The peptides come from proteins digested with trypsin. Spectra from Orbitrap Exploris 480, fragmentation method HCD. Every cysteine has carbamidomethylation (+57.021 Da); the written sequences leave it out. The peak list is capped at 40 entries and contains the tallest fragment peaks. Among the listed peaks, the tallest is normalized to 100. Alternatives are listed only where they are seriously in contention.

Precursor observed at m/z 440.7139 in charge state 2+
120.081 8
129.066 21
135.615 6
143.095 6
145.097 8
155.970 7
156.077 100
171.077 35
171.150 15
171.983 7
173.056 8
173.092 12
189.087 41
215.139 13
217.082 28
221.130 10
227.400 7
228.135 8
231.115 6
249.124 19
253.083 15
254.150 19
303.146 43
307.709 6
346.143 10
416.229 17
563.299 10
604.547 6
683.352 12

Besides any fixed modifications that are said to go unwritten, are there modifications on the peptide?
The answer is no.

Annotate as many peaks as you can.
- immonium F, 120.081
- y1, 156.077
- a2, 189.087
- b2, 217.082
- TF-CO internal, 221.130
- TF internal, 249.124
- y2, 303.146
- y3, 416.229
- y4, 563.299

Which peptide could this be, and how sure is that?
TDTFLFH
Confidence in the match: near certain, 99%

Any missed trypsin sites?
Missed cleavages: none.